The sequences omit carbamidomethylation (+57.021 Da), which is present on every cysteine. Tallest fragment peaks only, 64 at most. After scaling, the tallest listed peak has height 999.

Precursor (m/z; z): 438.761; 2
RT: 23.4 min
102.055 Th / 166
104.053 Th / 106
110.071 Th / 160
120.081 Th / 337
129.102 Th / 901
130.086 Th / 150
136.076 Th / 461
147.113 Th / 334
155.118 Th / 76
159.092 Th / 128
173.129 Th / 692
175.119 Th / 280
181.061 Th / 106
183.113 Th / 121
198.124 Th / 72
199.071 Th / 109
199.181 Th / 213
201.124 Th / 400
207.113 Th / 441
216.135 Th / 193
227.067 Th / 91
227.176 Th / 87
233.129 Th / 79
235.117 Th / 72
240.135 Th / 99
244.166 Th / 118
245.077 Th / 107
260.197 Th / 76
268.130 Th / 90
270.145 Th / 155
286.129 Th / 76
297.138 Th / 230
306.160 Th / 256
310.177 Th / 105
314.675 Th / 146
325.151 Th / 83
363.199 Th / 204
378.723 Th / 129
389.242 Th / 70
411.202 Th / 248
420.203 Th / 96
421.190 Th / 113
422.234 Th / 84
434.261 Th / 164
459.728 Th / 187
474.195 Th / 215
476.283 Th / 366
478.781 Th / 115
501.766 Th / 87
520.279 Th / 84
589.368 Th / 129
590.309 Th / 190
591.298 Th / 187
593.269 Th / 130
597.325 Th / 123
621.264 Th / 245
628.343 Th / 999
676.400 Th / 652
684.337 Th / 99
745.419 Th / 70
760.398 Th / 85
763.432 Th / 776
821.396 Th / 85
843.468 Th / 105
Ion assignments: 173.129 [a(2)], 175.119 [y(1)], 183.113 [b(2)-H2O], 201.124 [b(2)], 270.145 [b(3)-H2O], 363.199 [y(3)], 476.283 [y(4)], 589.368 [y(5)], 676.400 [y(6)], 745.419 [y(7)-H2O], 763.432 [y(7)]
Peptide: ISSLLTSR
Assignment confidence: 98%
Modifications: none
Calculated monoisotopic mass: 875.5076 Da
Explained intensity: 29%
Measured neutral mass: 875.507 Da
Residues the ladder does not order: T6-S7

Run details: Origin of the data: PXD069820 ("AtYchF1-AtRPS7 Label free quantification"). Organism: Arabidopsis thaliana. The sample: material: whole seedlings; time: 11 days old. Digestion was done with trypsin. Acquisition details: instrument Orbitrap Fusion Lumos, fragmentation HCD.